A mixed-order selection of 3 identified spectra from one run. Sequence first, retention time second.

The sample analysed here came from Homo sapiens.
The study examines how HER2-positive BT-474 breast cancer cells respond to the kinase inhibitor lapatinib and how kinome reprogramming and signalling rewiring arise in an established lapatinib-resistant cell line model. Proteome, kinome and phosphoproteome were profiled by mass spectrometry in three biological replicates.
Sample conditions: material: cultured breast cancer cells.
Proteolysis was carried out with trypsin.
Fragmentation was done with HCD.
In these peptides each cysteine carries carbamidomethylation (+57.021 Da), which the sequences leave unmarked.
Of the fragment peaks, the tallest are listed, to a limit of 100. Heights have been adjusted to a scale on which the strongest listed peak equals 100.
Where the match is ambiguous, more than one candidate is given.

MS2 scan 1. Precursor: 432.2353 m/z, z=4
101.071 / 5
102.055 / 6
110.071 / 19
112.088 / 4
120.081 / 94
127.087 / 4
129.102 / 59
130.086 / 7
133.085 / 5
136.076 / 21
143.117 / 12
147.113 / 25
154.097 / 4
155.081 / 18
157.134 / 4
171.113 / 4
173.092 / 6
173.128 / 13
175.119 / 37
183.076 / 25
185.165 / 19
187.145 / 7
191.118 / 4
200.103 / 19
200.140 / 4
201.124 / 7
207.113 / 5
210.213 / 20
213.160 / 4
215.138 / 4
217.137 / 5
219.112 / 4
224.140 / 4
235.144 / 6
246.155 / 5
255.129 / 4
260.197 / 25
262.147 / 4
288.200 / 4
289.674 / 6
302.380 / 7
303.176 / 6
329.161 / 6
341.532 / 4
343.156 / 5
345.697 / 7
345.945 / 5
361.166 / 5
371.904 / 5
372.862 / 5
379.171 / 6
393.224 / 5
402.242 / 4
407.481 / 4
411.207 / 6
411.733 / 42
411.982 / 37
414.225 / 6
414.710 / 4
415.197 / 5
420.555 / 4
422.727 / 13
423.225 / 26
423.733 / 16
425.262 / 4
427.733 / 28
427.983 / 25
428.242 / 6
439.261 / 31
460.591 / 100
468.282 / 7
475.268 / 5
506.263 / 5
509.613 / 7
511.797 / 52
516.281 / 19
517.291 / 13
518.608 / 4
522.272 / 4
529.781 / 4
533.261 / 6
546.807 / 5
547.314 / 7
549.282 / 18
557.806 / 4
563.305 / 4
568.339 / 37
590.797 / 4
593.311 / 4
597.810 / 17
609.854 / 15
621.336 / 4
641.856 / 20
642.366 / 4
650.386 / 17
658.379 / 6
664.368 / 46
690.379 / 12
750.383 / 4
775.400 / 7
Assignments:
m/z 460.591: y11 3+
m/z 120.081: Imm-F
m/z 511.797: y8 2+
m/z 175.119: y1
m/z 568.339: y9 2+
m/z 427.733: parent-H2O 4+
m/z 427.983: parent-NH3 4+
m/z 183.076: b2-NH3
m/z 641.856: y10 2+
m/z 110.071: Imm-H
m/z 200.103: b2
m/z 609.854: y10-CH4SO 2+
m/z 690.379: y11 2+
m/z 345.697: y11 4+
m/z 509.613: y12 3+
m/z 468.282: y7 2+
m/z 329.161: b3-H2O
m/z 658.379: y11-CH4SO 2+
m/z 428.242: y10 3+
m/z 102.055: Imm-E
m/z 101.071: a1
m/z 345.945: y11 4+ isotope
m/z 425.262: y3
m/z 288.200: y2
m/z 529.781: b9-NH3 2+
m/z 112.088: Imm-R-NH3
m/z 341.532: y8 3+
Proposed peptide: QAFPM(+15.99)ISKRPEHLR
Estimated probability: 0.99
Competing matches: n/a
RT: 41.9 min

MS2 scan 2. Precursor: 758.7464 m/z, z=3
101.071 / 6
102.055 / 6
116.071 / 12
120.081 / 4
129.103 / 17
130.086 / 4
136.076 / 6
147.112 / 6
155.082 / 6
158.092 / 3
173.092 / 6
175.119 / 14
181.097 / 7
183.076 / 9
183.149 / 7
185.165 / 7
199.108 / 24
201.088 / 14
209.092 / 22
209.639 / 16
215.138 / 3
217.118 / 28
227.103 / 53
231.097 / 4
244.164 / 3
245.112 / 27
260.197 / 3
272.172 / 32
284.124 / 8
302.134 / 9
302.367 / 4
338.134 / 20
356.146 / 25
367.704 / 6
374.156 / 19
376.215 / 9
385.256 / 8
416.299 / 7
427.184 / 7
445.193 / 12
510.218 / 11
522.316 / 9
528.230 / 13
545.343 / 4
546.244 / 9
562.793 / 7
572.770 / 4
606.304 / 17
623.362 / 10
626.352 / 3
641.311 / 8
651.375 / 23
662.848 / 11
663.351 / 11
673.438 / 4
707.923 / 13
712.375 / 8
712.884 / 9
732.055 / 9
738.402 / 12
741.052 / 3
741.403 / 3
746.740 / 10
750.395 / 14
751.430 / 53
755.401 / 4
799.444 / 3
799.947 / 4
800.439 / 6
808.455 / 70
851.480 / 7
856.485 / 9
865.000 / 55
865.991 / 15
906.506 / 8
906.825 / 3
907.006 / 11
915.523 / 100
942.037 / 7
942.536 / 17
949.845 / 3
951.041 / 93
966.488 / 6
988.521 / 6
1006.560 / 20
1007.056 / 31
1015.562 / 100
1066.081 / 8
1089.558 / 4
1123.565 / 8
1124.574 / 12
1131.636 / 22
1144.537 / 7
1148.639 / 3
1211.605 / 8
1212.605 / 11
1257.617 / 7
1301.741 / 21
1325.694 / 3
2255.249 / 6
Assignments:
m/z 1015.562: y18 2+
m/z 915.523: y16 2+
m/z 951.041: y17 2+
m/z 808.455: y14 2+
m/z 865.000: y15 2+
m/z 751.430: y13 2+
m/z 227.103: b2-H2O
m/z 1007.056: y18-NH3 2+
m/z 217.118: a2
m/z 245.112: b2
m/z 356.146: b3-H2O
m/z 651.375: y11 2+
m/z 1131.636: y9
m/z 1301.741: y11
m/z 1006.560: y18-H2O 2+
m/z 374.156: b3
m/z 942.536: y17-NH3 2+
m/z 175.119: y1
m/z 201.088: internal-EA
m/z 528.230: b5-H2O
m/z 707.923: y12 2+
m/z 116.071: a1
m/z 445.193: b4
m/z 1212.605: b12-H2O
m/z 907.006: y16-NH3 2+
m/z 183.076: internal-EA-H2O
m/z 302.134: internal-TEA
m/z 856.485: y15-NH3 2+
m/z 546.244: b5
m/z 385.256: y6-NH3 2+
m/z 1066.081: y19 2+
m/z 906.506: y16-H2O 2+
m/z 641.311: b6-H2O
m/z 284.124: internal-TEA-H2O
m/z 416.299: y3
m/z 427.184: b4-H2O
m/z 942.037: y17-H2O 2+
m/z 102.055: Imm-E
m/z 155.082: internal-AT-H2O
m/z 173.092: internal-AT
m/z 545.343: y4
m/z 673.438: y5
m/z 799.947: y14-NH3 2+
m/z 231.097: internal-TE
m/z 158.092: y1-NH3
m/z 799.444: y14-H2O 2+
m/z 215.138: internal-TL
Proposed peptide: (+42.01)-TTEATLNSLGISEELKEKLR
Estimated probability: 0.99
Competing matches: n/a
Looks chimeric with: AIRGPQQPIWKPFPNQDSDSVVLSGTDSELHIPR, 5+, precursor 757.79. Ions: y2 272.172, y4 522.316, b6 623.362, y7 851.480, y10 1124.574, y11 1211.605
RT: 88.5 min

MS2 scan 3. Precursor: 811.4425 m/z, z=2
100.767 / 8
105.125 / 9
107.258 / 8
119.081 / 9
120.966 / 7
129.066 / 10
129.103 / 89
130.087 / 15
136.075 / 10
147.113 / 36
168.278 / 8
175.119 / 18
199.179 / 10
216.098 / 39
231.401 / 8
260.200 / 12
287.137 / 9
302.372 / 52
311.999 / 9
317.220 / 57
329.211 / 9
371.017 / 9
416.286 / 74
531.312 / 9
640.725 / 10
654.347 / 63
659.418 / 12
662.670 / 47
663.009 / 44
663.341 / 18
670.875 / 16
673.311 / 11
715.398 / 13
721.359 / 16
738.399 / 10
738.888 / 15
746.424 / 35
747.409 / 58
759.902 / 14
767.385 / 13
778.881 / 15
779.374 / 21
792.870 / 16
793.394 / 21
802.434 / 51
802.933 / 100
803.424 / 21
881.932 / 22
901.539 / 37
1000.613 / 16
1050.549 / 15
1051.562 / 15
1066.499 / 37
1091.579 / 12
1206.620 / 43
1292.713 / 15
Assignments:
m/z 802.933: parent-NH3 2+
m/z 129.103: y1-H2O
m/z 416.286: y4
m/z 747.409: y13 2+
m/z 317.220: y3
m/z 802.434: parent-H2O 2+
m/z 1206.620: b10
m/z 901.539: y8
m/z 147.113: y1
m/z 1000.613: y9
m/z 721.359: b6
m/z 130.087: y1-NH3
m/z 738.888: y13-NH3 2+
m/z 1292.713: y11
m/z 659.418: y6
m/z 1091.579: b9
m/z 260.200: y2
m/z 738.399: b13 2+
m/z 136.075: Imm-Y
m/z 531.312: y5
Proposed peptide: KSNYEVLEKDVGLK
Estimated probability: 0.99
Competing matches: n/a
RT: 62.6 min